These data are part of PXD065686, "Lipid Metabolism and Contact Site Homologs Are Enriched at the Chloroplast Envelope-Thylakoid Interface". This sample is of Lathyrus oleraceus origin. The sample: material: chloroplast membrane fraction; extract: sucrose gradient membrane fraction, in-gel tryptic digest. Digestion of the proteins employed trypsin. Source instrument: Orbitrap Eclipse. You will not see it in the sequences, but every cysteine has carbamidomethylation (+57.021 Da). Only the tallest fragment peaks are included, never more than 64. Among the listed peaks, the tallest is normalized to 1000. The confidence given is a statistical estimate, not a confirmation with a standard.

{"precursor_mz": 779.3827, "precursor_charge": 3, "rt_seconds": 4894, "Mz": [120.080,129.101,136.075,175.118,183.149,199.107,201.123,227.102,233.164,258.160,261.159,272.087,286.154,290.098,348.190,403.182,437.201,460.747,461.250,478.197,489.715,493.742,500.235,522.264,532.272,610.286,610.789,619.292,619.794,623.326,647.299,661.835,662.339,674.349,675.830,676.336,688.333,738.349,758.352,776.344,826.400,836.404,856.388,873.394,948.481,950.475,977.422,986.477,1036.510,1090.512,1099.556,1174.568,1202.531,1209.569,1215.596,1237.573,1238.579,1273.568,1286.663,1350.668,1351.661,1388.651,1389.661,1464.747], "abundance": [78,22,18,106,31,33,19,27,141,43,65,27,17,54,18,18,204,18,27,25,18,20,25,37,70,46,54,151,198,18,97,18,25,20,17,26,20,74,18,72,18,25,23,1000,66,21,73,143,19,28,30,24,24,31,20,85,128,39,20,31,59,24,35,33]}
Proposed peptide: FLSM(+15.99)KDPISSDIIPEDELDR
Conf.: near certain
Modifications: oxidation on M4
Calculated monoisotopic mass: 2335.1253 Da
Bonds covered: 12 of 19
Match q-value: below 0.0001
Measured neutral mass: 2335.126 Da
Fragment annotation:
  120.080 imm(F)
  175.118 y1
  199.107 internal PE-CO
  201.123 internal LS
  227.102 internal PE
  233.164 a2
  261.159 b2
  272.087 internal SSD-H2O
  290.098 internal SSD
  348.190 b3
  403.182 internal ISSD
  437.201 y7^2+
  478.197 internal SM(+15.99)KD
  493.742 y8^2+
  500.235 internal PISSD
  532.272 y4
  610.286 b11-H2O^2+
  610.789 b11-H2O^2+ iso1
  619.292 b11^2+
  619.794 b11^2+ iso1
  623.326 b5
  647.299 y5
  674.349 b6-CH4SO
  675.830 b12^2+
  676.336 b12^2+ iso1
  738.349 b6
  776.344 y6
  873.394 y7
  948.481 b8
  986.477 y8
  1099.556 y9
  1237.573 b11
  1238.579 b11 iso1
  1286.663 b12-CH4SO
  1350.668 b12
  1388.651 y12
  1389.661 y12 iso1